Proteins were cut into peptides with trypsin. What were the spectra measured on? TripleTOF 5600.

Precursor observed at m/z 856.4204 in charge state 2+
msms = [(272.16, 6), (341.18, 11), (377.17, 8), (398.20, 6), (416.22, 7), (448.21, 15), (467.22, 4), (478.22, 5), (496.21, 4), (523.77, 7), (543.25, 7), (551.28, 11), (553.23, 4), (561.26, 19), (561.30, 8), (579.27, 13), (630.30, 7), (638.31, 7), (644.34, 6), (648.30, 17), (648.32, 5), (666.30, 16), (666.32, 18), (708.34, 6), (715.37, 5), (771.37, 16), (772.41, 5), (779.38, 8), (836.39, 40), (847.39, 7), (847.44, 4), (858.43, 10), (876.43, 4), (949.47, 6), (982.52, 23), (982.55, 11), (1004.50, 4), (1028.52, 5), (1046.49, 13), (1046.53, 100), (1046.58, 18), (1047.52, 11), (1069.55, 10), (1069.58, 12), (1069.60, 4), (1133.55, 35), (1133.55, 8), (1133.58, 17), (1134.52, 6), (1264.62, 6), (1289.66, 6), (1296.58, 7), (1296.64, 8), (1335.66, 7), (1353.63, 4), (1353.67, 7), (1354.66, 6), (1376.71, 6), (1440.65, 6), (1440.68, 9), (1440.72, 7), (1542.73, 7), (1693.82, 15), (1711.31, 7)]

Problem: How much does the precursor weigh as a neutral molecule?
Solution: It comes to 1710.826 Da, via (m/z − 1.00728) × 2.

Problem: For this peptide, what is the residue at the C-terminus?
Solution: The residue is arginine (R).

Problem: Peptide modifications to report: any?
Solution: Yes, the peptide has oxidation on M12.

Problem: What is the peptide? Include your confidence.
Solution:
1. GLTSGYSPLGAM[+15.9949]IASDR (99%)

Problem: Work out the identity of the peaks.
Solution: y3 377.17, y4 448.21, y5 561.30, y6 708.34, y7 779.38, y8 836.39, y9 949.47, y10 1046.53, y10²⁺ 523.77, y11 1133.55, y12 1296.64, y13 1353.63, y14 1440.68, y15²⁺ 771.37, b3 272.16, b5 416.22, b6 579.27, b7 666.32, b9 876.43, b11 1004.50, b13 1264.62, b14 1335.66, y7-CH4SO 715.37, y10-CH4SO 982.52, y10-H2O 1028.52, y11-CH4SO 1069.55, b4-H2O 341.18, b5-H2O 398.20, b6-H2O 561.26, b7-H2O 648.30, b9-H2O 858.43, b12-H2O 1133.55, a6 551.28, a7 638.31

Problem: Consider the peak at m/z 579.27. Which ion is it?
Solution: m/z 579.27 is identified as b6, representing the first 6 residues (GLTSGY), charge 1+.

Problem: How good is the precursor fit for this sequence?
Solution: The calculated m/z comes out at 856.4196, for an error of +0.9 ppm.